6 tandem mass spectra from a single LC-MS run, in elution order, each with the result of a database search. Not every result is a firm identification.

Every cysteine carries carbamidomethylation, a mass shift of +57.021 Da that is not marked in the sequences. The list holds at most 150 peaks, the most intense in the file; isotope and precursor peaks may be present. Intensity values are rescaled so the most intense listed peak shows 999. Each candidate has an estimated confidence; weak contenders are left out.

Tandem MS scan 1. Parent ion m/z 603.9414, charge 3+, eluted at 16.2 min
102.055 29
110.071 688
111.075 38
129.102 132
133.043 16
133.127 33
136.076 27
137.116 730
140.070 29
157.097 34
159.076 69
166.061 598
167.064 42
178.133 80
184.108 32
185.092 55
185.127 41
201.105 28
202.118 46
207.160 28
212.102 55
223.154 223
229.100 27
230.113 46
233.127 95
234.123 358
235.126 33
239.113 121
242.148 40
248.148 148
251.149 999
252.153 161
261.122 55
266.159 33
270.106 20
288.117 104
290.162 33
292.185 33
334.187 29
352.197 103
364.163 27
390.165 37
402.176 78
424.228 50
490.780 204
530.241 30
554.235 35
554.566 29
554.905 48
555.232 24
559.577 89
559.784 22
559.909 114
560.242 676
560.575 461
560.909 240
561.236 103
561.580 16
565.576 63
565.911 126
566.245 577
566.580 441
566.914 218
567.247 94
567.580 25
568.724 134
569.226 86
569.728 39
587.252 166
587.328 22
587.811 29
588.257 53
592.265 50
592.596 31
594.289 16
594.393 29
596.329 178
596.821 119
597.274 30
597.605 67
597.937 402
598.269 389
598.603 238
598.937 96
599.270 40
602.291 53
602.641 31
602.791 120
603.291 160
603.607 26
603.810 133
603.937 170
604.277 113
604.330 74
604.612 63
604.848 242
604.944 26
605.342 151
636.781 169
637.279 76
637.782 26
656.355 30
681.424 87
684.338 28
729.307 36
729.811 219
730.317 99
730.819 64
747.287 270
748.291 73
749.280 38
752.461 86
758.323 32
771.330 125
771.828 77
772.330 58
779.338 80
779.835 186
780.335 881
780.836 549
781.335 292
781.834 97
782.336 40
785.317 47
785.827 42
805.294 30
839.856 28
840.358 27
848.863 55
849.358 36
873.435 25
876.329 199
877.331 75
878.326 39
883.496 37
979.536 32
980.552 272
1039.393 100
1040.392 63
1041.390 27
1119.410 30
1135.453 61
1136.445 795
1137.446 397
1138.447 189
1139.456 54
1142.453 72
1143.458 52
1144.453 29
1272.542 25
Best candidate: IHTGEKSFKCEECGK
P(correct): 55%
Alternative assignments: IHTGEKLYECSQCGK (confidence 10%); IHTGVKPYM[+15.9949]CNECGK (confidence 10%)
Peak labels, taking the likeliest candidate: 251.149 -> b2, 780.335 -> y13++, 110.071 -> H immonium, 566.245 -> y14+++, 780.836 -> y13++ isotope, 566.580 -> y14+++ isotope, 597.937 -> parent-H2O+++, 598.269 -> parent-H2O+++ isotope, 781.335 -> y13++ 2nd isotope, 598.603 -> parent-H2O+++ 2nd isotope, 223.154 -> a2, 729.811 -> y12++, 566.914 -> y14+++ 2nd isotope, 603.937 -> parent+++, 636.781 -> y10++, 252.153 -> b2 isotope, 129.102 -> y1-H2O, 771.330 -> y13-H2O++, 604.277 -> parent+++ isotope, 288.117 -> TGE internal, 352.197 -> b3, 730.317 -> y12++ isotope, 781.834 -> y13++ 3rd isotope, 598.937 -> parent-H2O+++ 3rd isotope, 567.247 -> y14+++ 3rd isotope, 771.828 -> y13-H2O++ isotope, 637.279 -> y10++ isotope, 730.819 -> y12++ 2nd isotope, 604.612 -> parent+++ 2nd isotope, 772.330 -> y13-H2O++ 2nd isotope, 848.863 -> y14++, 111.075 -> H immonium isotope, 849.358 -> y14++ isotope, 334.187 -> b3-H2O, 102.055 -> E immonium, 839.856 -> y14-H2O++, 364.163 -> y3, 840.358 -> y14-H2O++ isotope, 637.782 -> y10++ 2nd isotope, 604.944 -> parent+++ 3rd isotope, 1272.542 -> y10, 270.106 -> TGE-H2O internal, 133.043 -> C(cam) immonium

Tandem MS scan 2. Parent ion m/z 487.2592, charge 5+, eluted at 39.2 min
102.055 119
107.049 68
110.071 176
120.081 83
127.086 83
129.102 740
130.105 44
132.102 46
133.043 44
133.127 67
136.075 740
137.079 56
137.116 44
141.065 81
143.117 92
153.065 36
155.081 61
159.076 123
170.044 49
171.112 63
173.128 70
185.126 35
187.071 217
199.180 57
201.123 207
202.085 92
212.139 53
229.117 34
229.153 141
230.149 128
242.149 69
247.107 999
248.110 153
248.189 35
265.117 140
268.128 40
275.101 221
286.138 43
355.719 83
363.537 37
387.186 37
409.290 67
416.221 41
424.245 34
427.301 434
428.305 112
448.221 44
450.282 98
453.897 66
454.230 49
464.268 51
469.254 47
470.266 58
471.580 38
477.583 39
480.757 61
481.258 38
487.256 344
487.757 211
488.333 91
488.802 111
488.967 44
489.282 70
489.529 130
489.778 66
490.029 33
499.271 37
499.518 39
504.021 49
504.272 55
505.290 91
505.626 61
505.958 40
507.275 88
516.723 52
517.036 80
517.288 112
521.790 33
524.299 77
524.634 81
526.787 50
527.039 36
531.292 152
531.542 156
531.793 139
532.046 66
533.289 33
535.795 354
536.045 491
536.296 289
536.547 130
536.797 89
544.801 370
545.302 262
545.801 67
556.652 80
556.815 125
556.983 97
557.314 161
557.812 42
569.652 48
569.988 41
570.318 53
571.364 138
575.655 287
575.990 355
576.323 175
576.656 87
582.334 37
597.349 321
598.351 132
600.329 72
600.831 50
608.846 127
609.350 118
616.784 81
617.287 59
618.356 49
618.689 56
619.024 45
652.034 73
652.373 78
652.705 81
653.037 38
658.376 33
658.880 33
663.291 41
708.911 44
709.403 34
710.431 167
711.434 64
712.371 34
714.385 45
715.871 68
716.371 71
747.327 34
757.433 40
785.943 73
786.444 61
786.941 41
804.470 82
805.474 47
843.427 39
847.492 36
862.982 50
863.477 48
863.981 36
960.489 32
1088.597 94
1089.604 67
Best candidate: EYGETKGPGPTVKPSGHLFFRK
P(correct): 99%
Precursor error: -2.1 ppm; Intensity explained: 50%; Bond coverage: 14 of 21
Peak labels: 129.102 -> y1-H2O, 136.075 -> Y immonium, 544.801 -> y9++, 575.990 -> y16+++ isotope, 535.795 -> y9-H2O++, 487.256 -> parent^5, 597.349 -> y4, 536.296 -> y9-H2O++ isotope, 575.655 -> y16+++, 545.302 -> y9++ isotope, 275.101 -> b2-H2O, 110.071 -> H immonium, 576.323 -> y16+++ 2nd isotope, 710.431 -> y5, 557.314 -> y15+++ 2nd isotope, 265.117 -> a2, 598.351 -> y4 isotope, 608.846 -> y10++, 102.055 -> a1, 609.350 -> y10++ isotope, 450.282 -> y3, 556.983 -> y15+++ isotope, 1088.597 -> y9, 505.290 -> y13+++, 536.797 -> y9-H2O++ 2nd isotope, 576.656 -> y16+++ 3rd isotope, 355.719 -> y5++, 120.081 -> F immonium, 524.634 -> y14+++ isotope, 652.705 -> y18+++ 2nd isotope, 556.652 -> y15+++, 652.373 -> y18+++ isotope, 524.299 -> y14+++, 652.034 -> y18+++, 785.943 -> y14++, 600.329 -> y10-NH3++, 545.801 -> y9++ 2nd isotope, 1089.604 -> y9 isotope, 711.434 -> y5 isotope, 505.626 -> y13+++ isotope, 786.444 -> y14++ isotope, 618.689 -> y17+++ isotope, 137.079 -> Y immonium isotope, 862.982 -> y16++, 600.831 -> y10-NH3++ isotope, 618.356 -> y17+++, 863.477 -> y16++ isotope, 619.024 -> y17+++ 2nd isotope, 708.911 -> y12++, 130.105 -> y1-H2O isotope, 786.941 -> y14++ 2nd isotope, 757.433 -> y13++, 505.958 -> y13+++ 2nd isotope, 653.037 -> y18+++ 3rd isotope, 363.537 -> y9+++, 863.981 -> y16++ 2nd isotope, 847.492 -> y6, 712.371 -> b14-H2O++, 424.245 -> y6++, 747.327 -> b7-H2O, 658.376 -> y11++, 658.880 -> y11++ isotope

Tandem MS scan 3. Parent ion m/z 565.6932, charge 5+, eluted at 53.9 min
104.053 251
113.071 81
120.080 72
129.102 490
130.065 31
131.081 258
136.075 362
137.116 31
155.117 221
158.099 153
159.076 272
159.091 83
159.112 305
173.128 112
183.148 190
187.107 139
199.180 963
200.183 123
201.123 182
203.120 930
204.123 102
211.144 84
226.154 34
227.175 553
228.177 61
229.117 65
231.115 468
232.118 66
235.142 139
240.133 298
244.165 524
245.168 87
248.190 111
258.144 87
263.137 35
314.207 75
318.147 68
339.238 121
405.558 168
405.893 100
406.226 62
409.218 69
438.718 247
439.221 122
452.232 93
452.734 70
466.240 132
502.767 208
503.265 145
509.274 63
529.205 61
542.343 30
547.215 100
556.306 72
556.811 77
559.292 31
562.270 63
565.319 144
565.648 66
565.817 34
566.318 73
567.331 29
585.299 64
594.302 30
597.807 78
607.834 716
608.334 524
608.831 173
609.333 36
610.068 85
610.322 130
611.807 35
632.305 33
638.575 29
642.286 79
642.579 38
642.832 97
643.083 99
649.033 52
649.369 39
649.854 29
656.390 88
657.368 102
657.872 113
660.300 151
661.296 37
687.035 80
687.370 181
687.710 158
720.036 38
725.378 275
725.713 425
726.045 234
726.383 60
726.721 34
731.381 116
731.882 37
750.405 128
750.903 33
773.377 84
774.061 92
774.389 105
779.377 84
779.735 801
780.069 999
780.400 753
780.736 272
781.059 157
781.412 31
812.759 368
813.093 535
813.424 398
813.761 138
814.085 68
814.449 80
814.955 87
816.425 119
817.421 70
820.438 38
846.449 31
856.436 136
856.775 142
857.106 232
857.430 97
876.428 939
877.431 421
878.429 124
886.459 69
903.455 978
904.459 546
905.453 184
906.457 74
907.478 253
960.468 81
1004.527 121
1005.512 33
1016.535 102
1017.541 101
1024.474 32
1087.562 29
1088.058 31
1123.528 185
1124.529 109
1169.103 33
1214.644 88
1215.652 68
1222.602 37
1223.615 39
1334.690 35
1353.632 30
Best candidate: ASVMVYDDTSKKWVPIKPGQQGFSR
P(correct): 99%
Precursor error: -2.9 ppm; Intensity explained: 51%; Bond coverage: 16 of 24
Peak labels: 780.069 -> y20+++ isotope, 876.428 -> y8, 779.735 -> y20+++, 780.400 -> y20+++ 2nd isotope, 607.834 -> y11++, 813.093 -> y21+++ isotope, 608.334 -> y11++ isotope, 725.713 -> y19+++ isotope, 877.431 -> y8 isotope, 813.424 -> y21+++ 2nd isotope, 812.759 -> y21+++, 136.075 -> Y immonium, 240.133 -> b3-H2O, 725.378 -> y19+++, 780.736 -> y20+++ 3rd isotope, 159.076 -> b2, 131.081 -> a2, 104.053 -> M immonium, 438.718 -> y8++, 726.045 -> y19+++ 2nd isotope, 857.106 -> y22+++ 2nd isotope, 502.767 -> y9++, 687.370 -> y18+++ isotope, 608.831 -> y11++ 2nd isotope, 405.558 -> y11+++, 687.710 -> y18+++ 2nd isotope, 503.265 -> y9++ isotope, 856.775 -> y22+++ isotope, 813.761 -> y21+++ 3rd isotope, 856.436 -> y22+++, 466.240 -> y4, 750.405 -> y13++, 878.429 -> y8 2nd isotope, 439.221 -> y8++ isotope, 339.238 -> PIK internal, 1004.527 -> y9, 657.872 -> y12++ isotope, 657.368 -> y12++, 405.893 -> y11+++ isotope, 258.144 -> b3, 814.955 -> y14++ isotope, 779.377 -> y7, 159.091 -> W immonium, 687.035 -> y18+++, 814.449 -> y14++, 120.080 -> F immonium, 409.218 -> y3, 318.147 -> SVM internal, 406.226 -> y11+++ 2nd isotope, 726.383 -> y19+++ 3rd isotope, 609.333 -> y11++ 3rd isotope, 1169.103 -> y20++, 750.903 -> y13++ isotope, 1088.058 -> y19++ isotope, 542.343 -> KKWV internal, 594.302 -> y5, 1087.562 -> y19++

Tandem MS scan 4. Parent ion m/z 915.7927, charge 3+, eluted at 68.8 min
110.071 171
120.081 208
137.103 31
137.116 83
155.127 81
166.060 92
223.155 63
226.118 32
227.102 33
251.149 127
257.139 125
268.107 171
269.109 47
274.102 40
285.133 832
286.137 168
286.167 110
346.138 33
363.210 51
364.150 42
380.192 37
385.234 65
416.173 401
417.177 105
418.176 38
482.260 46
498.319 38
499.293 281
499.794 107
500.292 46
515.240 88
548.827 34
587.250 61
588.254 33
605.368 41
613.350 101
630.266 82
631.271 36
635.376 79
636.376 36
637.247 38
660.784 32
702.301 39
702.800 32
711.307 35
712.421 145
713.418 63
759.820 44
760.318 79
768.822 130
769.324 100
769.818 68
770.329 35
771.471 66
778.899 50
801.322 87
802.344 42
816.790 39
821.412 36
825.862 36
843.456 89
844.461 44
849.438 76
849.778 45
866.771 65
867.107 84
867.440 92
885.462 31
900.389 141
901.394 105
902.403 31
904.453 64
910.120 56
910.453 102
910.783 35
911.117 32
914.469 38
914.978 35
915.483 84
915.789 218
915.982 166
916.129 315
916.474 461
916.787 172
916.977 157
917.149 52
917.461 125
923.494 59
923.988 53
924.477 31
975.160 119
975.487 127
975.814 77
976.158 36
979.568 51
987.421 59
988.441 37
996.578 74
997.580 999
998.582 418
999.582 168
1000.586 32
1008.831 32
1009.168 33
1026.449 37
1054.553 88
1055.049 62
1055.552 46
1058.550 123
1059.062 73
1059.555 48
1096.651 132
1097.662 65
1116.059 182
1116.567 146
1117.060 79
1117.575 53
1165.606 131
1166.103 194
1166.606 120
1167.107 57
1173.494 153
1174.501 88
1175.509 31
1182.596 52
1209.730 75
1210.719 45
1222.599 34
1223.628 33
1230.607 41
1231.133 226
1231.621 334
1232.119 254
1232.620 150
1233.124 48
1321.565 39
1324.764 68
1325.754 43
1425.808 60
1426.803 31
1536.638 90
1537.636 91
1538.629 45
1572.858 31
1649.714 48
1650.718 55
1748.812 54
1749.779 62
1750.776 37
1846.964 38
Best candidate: FHMVDGNVSGEFTDLVPEKHIVM[+15.9949]K
P(correct): 90%
Precursor error: +9.5 ppm; Intensity explained: 38%; Bond coverage: 13 of 23
Peak labels: 285.133 -> b2, 416.173 -> b3, 120.081 -> F immonium, 1166.103 -> y21++ isotope, 1116.059 -> y20++, 110.071 -> H immonium, 286.137 -> b2 isotope, 1173.494 -> b11, 1116.567 -> y20++ isotope, 900.389 -> b8, 1165.606 -> y21++, 768.822 -> b14++, 251.149 -> HI internal, 257.139 -> a2, 1058.550 -> y19++, 1166.606 -> y21++ 2nd isotope, 417.177 -> b3 isotope, 901.394 -> b8 isotope, 910.453 -> parent-NH3+++ isotope, 769.324 -> b14++ isotope, 1537.636 -> b14 isotope, 1536.638 -> b14, 515.240 -> b4, 1174.501 -> b11 isotope, 801.322 -> b7, 630.266 -> b5, 760.318 -> b14-NH3++, 1117.060 -> y20++ 2nd isotope, 223.155 -> HI-CO internal, 587.250 -> b11++, 987.421 -> b9, 1167.107 -> y21++ 3rd isotope, 910.120 -> parent-NH3+++, 1650.718 -> b15 isotope, 1748.812 -> b16, 1649.714 -> b15, 1538.629 -> b14 2nd isotope, 759.820 -> b14-H2O++, 364.150 -> FTD internal, 274.102 -> SGE internal, 702.301 -> b13-H2O++, 418.176 -> b3 2nd isotope, 1026.449 -> b10-H2O, 631.271 -> b5 isotope, 711.307 -> b13++, 910.783 -> parent-NH3+++ 2nd isotope, 1222.599 -> y22-NH3++, 346.138 -> FTD-H2O internal, 227.102 -> PE internal, 911.117 -> parent-NH3+++ 3rd isotope, 660.784 -> b12++, 702.800 -> b13-H2O++ isotope, 1572.858 -> y13, 1175.509 -> b11 2nd isotope, 902.403 -> b8 2nd isotope

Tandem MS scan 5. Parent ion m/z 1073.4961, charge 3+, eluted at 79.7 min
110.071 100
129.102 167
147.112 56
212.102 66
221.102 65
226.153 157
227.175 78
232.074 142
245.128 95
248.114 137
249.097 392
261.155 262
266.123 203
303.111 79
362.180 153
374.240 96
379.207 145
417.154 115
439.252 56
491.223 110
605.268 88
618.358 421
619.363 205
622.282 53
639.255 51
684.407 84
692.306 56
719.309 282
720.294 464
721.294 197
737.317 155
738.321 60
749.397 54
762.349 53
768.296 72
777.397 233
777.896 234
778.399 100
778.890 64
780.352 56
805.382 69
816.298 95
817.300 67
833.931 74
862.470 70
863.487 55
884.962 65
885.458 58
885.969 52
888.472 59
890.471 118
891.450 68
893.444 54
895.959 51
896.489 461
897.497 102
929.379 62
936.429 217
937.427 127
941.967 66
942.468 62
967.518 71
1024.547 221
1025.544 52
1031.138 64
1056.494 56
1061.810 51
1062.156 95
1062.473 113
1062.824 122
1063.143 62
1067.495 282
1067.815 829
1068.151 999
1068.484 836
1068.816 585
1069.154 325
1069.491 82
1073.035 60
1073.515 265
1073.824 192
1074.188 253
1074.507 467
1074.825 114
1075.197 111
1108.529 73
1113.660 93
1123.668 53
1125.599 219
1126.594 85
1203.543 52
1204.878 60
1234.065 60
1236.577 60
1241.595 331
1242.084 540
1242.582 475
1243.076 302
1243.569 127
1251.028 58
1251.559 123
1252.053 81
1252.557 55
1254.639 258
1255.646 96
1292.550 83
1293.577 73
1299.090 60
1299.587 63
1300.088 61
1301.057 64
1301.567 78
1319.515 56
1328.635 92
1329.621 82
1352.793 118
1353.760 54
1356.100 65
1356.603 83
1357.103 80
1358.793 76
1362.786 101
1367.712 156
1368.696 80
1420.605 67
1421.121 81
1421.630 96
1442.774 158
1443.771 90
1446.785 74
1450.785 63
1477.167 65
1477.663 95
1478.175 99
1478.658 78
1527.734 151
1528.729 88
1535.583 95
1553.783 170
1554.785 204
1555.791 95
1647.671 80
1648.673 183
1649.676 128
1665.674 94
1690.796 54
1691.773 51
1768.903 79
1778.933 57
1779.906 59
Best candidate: QHLENDPGSNEDTDIPKGYMDLMPFINK
P(correct): 99%
Precursor error: -1.0 ppm; Intensity explained: 53%; Bond coverage: 17 of 27
Peak labels: 1068.151 -> parent-NH3+++ isotope, 1068.484 -> parent-NH3+++ 2nd isotope, 1067.815 -> parent-NH3+++, 1068.816 -> parent-NH3+++ 3rd isotope, 720.294 -> b6-NH3, 618.358 -> y5, 249.097 -> b2-NH3, 1241.595 -> y22++, 719.309 -> b13++, 1067.495 -> parent-H2O+++, 261.155 -> y2, 777.896 -> y13++ isotope, 777.397 -> y13++, 619.363 -> y5 isotope, 1554.785 -> y13 isotope, 266.123 -> b2, 721.294 -> b6-NH3 isotope, 1648.673 -> b15-NH3, 1553.783 -> y13, 129.102 -> y1-H2O, 226.153 -> PK internal, 737.317 -> b6, 362.180 -> b3-NH3, 379.207 -> b3, 248.114 -> b2-H2O, 1649.676 -> b15-NH3 isotope, 491.223 -> b4-NH3, 110.071 -> H immonium, 778.399 -> y13++ 2nd isotope, 1478.175 -> y26++ 2nd isotope, 374.240 -> y3, 245.128 -> PF internal, 1555.791 -> y13 2nd isotope, 1535.583 -> b14-NH3, 1477.663 -> y26++ isotope, 1665.674 -> b15, 1328.635 -> y11, 605.268 -> b5-NH3, 1292.550 -> b23-NH3++, 1356.603 -> y24++ isotope, 1647.671 -> b15-H2O, 1357.103 -> y24++ 2nd isotope, 1301.567 -> b23++ isotope, 833.931 -> y14++, 1108.529 -> y9, 768.296 -> b14-NH3++, 862.470 -> y7, 891.450 -> y15++, 1420.605 -> y25++, 941.967 -> y16++, 1477.167 -> y26++, 1356.100 -> y24++, 1301.057 -> b23++, 1299.587 -> y23++ isotope, 942.468 -> y16++ isotope, 1300.088 -> y23++ 2nd isotope, 1299.090 -> y23++, 738.321 -> b6 isotope, 147.112 -> y1, 1319.515 -> b12-NH3, 692.306 -> PKGYMD internal, 749.397 -> y6, 622.282 -> b5

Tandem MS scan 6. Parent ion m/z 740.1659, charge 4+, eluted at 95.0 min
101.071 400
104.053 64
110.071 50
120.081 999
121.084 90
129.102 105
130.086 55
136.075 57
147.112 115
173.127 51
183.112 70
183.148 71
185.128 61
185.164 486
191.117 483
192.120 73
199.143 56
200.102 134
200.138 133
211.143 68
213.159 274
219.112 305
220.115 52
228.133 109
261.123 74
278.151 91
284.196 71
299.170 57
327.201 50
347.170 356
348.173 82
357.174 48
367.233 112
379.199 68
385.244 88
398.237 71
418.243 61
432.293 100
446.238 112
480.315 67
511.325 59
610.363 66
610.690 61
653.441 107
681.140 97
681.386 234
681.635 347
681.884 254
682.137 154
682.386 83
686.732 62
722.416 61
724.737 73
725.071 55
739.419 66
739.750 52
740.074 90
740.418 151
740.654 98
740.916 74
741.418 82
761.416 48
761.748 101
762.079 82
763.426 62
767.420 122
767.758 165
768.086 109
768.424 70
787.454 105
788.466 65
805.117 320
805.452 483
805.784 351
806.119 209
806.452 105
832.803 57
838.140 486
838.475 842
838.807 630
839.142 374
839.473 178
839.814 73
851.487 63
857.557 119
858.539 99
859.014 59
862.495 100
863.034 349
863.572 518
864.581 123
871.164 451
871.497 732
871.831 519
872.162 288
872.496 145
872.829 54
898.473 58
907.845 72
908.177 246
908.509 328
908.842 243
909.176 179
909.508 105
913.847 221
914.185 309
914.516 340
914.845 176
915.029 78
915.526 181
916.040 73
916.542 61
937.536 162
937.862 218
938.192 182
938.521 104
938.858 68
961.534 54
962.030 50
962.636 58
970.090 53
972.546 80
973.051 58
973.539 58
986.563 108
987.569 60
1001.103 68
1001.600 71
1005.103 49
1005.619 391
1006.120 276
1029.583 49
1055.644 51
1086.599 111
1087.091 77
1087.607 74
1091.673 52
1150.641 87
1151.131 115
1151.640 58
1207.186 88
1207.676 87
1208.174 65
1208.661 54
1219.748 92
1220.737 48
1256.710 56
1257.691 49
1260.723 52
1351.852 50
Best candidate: FAQVVLQDLDKKENGLRDILAVLTMK
P(correct): 99%
Precursor error: -2.5 ppm; Intensity explained: 54%; Bond coverage: 13 of 25
Peak labels: 120.081 -> F immonium, 838.475 -> y22+++ isotope, 871.497 -> y23+++ isotope, 838.807 -> y22+++ 2nd isotope, 871.831 -> y23+++ 2nd isotope, 838.140 -> y22+++, 191.117 -> a2, 805.452 -> y21+++ isotope, 871.164 -> y23+++, 101.071 -> Q immonium, 839.142 -> y22+++ 3rd isotope, 347.170 -> b3, 805.784 -> y21+++ 2nd isotope, 914.516 -> y24+++ 2nd isotope, 805.117 -> y21+++, 914.185 -> y24+++ isotope, 219.112 -> b2, 872.162 -> y23+++ 3rd isotope, 913.847 -> y24+++, 806.119 -> y21+++ 3rd isotope, 914.845 -> y24+++ 3rd isotope, 767.758 -> y20+++ isotope, 937.536 -> y25+++, 767.420 -> y20+++, 147.112 -> y1, 446.238 -> b4, 1086.599 -> y19++, 768.086 -> y20+++ 2nd isotope, 986.563 -> y9-NH3, 129.102 -> y1-H2O, 278.151 -> y2, 121.084 -> F immonium isotope, 385.244 -> AVLT internal, 1207.186 -> y21++, 1150.641 -> y20++, 348.173 -> b3 isotope, 972.546 -> y17++, 915.029 -> y16++, 261.123 -> y2-NH3, 724.737 -> y19+++, 192.120 -> a2 isotope, 284.196 -> LAV internal, 398.237 -> AQVV internal, 768.424 -> y20+++ 3rd isotope, 379.199 -> y3, 610.363 -> y16+++, 104.053 -> M immonium, 418.243 -> a4, 722.416 -> y13++, 987.569 -> y9-NH3 isotope, 973.051 -> y17++ isotope, 299.170 -> AQV internal, 1256.710 -> y22++, 130.086 -> y1-NH3, 725.071 -> y19+++ isotope, 220.115 -> b2 isotope, 327.201 -> QVV internal, 357.174 -> LQD internal

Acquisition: Sample: Homo sapiens. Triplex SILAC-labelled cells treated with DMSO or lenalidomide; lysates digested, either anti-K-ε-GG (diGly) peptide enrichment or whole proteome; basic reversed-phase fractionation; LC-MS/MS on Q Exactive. Conditions of this sample: extract: whole proteome; method: triplex SILAC (light/medium/heavy), basic reversed-phase fractionation, Q Exactive; silac mix: light lenalidomide 1 uM, medium lenalidomide 10 uM, heavy DMSO; fraction: 13. Digestion enzyme: trypsin. The method of fragmentation was HCD.